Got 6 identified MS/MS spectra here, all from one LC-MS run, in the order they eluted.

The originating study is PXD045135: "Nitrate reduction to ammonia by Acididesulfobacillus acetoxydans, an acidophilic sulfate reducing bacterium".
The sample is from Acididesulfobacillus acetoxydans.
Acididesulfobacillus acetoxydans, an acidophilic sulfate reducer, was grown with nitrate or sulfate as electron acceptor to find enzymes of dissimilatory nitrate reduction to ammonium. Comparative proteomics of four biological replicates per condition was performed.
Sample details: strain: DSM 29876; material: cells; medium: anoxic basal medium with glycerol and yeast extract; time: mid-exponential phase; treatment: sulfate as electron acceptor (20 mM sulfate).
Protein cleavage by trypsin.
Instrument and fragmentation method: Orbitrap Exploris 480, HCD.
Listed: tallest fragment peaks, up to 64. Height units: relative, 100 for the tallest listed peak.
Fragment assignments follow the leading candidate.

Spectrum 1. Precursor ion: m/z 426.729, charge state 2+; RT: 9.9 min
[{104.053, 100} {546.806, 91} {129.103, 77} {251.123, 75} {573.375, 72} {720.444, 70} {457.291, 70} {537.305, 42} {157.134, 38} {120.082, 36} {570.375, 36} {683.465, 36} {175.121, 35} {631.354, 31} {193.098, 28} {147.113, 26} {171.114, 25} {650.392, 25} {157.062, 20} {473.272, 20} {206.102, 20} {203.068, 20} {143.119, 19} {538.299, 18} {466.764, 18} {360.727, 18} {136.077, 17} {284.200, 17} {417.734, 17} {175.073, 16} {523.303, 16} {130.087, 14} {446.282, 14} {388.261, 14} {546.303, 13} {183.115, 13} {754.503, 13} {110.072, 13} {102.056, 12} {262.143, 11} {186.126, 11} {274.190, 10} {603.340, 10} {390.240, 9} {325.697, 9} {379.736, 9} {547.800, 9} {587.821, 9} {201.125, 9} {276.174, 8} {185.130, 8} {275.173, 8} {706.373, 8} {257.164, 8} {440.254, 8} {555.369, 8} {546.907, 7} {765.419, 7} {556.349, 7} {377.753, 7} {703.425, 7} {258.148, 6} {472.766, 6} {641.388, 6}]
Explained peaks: 120.082 = Imm-F | 129.103 = y1-H2O | 130.087 = y1-NH3 | 147.113 = y1 | 175.073 = a2 | 203.068 = b2 | 262.143 = y2 | 325.697 = y5(2+) | 390.240 = y3 | 537.305 = y4 | 650.392 = y5 | 765.419 = y6
Likeliest peptide: SDLFKDK
How sure: 90%
Elemental formula: C38H61N9O13
Protein match: 4Fe-4S ferredoxin, iron-sulphur binding, conserved site (DEACI_4128, A0A8S0Y4V7)

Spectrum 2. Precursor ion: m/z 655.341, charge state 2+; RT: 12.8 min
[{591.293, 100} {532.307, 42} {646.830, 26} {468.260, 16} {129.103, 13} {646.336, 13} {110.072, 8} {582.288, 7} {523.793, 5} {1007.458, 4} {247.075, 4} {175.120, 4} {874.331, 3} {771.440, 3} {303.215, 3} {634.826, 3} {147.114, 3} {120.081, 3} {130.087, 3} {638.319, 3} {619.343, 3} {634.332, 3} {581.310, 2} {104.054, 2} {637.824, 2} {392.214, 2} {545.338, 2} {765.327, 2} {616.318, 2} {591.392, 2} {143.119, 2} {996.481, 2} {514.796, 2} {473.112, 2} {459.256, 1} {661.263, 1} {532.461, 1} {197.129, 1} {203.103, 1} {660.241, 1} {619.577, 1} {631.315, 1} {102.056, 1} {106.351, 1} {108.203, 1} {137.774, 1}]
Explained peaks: 102.056 = Imm-E | 104.054 = Imm-M | 120.081 = Imm-F | 129.103 = y1-H2O | 130.087 = y1-NH3 | 147.114 = y1 | 247.075 = b2 | 303.215 = y2 | 523.793 = y8-NH3(2+) | 532.307 = y8(2+) | 545.338 = y4 | 581.310 = y9-NH3(2+) | 582.288 = b9(2+) | 646.336 = prec-H2O(2+) | 646.830 = prec-NH3(2+) | 765.327 = b6 | 771.440 = y6-NH3 | 1007.458 = b8
Likeliest peptide: MDFQSRLERK
How sure: 90%
Elemental formula: C55H92N18O17S
Protein match: Ferredoxin hydrogenase (DEACI_0834, A0A8S0WEJ3)

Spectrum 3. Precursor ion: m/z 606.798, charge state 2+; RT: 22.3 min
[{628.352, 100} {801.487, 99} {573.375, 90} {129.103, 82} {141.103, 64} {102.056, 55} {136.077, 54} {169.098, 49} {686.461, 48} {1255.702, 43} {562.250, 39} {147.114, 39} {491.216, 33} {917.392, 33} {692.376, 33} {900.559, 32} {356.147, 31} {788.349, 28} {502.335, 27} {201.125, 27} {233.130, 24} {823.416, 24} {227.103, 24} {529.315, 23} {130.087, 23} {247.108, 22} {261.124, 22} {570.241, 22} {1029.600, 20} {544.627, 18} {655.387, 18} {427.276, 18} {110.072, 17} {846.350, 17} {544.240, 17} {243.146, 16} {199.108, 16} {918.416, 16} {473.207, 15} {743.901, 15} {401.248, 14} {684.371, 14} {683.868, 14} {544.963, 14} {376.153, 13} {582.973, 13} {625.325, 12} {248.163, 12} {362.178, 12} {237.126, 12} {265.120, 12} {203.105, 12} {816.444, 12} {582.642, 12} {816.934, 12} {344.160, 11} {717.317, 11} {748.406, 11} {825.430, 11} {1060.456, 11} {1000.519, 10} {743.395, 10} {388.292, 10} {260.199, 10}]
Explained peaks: 136.077 = Imm-Y | 529.315 = y5 | 692.376 = y6 | 823.416 = y7
Likeliest peptide: GANFMYGPTVR
How sure: 90%
Elemental formula: C54H81N15O15S
Protein match: Activator of (R)-2-hydroxyglutaryl-CoA dehydratase (DEACI_1769, A0A8S0XBE0)
Another precursor seems to contribute: APYTEPEEVDIANKIK/3 at m/z 606.32, with 147.114 = y1 | 169.098 = b2 | 260.199 = y2 | 388.292 = y3 | 502.335 = y4 | 562.250 = b5 | 573.375 = y5 | 686.461 = y6 | 788.349 = b7 | 801.487 = y7 | 917.392 = b8 | 1029.600 = y9

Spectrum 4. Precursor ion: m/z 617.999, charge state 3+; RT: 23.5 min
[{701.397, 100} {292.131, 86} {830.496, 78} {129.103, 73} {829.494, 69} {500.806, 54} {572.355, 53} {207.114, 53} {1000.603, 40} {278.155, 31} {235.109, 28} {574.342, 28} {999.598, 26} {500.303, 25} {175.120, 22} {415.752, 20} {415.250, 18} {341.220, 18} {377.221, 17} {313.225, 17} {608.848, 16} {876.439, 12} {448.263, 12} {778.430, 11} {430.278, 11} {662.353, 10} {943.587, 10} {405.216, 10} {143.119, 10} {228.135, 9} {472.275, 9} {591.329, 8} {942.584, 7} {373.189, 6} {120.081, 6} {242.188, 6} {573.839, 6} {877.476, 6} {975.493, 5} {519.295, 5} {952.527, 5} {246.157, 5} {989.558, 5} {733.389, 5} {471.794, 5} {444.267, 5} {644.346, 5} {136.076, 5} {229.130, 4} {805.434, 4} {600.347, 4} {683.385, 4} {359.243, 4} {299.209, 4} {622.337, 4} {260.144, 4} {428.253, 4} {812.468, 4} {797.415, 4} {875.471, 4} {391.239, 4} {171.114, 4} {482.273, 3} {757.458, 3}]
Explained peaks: 120.081 = Imm-F | 136.076 = Imm-Y | 175.120 = y1 | 622.337 = y5 | 778.430 = y7 | 877.476 = y8 | 975.493 = b9
Likeliest peptide: AADRYGIEVVGVKDGFR
How sure: 90%
Elemental formula: C82H130N24O25
Protein match: ATP-dependent 6-phosphofructokinase (pfkA, A0A8S0WH36)
Another precursor seems to contribute: SFGLKEAAALAR/2 at m/z 617.36, with 235.109 = b2 | 246.157 = y2 | 292.131 = b3 | 359.243 = y3 | 405.216 = b4 | 430.278 = y4 | 572.355 = y6 | 662.353 = b6 | 701.397 = y7 | 733.389 = b7 | 829.494 = y8 | 875.471 = b9 | 942.584 = y9 | 999.598 = y10

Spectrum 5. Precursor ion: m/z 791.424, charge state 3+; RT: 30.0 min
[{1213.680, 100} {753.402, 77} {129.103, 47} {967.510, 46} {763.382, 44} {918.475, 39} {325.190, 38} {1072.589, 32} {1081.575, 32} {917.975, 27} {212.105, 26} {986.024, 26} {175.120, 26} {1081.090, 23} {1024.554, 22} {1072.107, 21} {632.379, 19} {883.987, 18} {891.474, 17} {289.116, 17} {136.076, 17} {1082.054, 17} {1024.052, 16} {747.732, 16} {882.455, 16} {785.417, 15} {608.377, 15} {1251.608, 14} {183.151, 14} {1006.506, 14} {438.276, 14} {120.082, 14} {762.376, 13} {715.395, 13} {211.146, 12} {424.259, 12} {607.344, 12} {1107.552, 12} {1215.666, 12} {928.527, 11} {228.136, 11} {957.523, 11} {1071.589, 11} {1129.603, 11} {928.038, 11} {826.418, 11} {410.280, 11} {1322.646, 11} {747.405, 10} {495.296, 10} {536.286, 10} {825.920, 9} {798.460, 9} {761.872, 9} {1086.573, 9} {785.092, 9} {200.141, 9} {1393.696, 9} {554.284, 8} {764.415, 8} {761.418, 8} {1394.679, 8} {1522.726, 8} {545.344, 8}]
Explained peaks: 120.082 = Imm-F | 175.120 = y1 | 212.105 = int(GGP) | 289.116 = b3 | 607.344 = y10(2+) | 785.417 = prec-H2O(3+) | 798.460 = y14(2+) | 883.987 = y17(2+) | 957.523 = y18(2+) | 1213.680 = y10
Likeliest peptide: SSNLGFGGGPATIPLMQNEVVKR
How sure: 90%
Elemental formula: C103H170N30O32S
Protein match: Chromate transporter (DEACI_4022, A0A8S0WA71)

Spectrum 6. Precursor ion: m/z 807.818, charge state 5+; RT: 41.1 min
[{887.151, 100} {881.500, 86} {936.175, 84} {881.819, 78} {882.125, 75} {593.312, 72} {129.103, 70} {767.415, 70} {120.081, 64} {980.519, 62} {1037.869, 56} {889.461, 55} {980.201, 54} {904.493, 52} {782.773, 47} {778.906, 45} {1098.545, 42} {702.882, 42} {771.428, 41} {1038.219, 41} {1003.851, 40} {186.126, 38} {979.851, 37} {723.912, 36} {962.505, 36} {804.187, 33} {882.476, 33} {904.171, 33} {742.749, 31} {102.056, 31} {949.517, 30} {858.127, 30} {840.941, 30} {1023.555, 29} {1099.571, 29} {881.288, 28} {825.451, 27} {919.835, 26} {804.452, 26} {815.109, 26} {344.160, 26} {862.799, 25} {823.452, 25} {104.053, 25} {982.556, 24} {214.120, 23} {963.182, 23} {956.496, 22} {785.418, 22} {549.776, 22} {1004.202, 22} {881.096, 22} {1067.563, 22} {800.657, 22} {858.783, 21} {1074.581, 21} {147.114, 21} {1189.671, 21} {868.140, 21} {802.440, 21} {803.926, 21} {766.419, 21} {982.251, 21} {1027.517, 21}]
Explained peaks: 102.056 = Imm-E | 104.053 = Imm-M | 120.081 = Imm-F | 129.103 = a2 | 147.114 = y1 | 186.126 = a3 | 214.120 = b3 | 344.160 = int(TGGQ) | 766.419 = y15(2+) | 767.415 = b8-H2O | 785.418 = b8 | 825.451 = y24(3+) | 868.140 = y25(3+) | 887.151 = y26(3+) | 936.175 = y27(3+) | 979.851 = y28(3+) | 1027.517 = b11 | 1098.545 = b12
Likeliest peptide: VGGDLELTGGQAMFGQEAQNGIKMAFDQINAKGGVLGGKK
How sure: 90%
Elemental formula: C174H284N50O56S2
Protein match: Extracellular ligand-binding receptor (DEACI_0435, A0A8S0XAH4)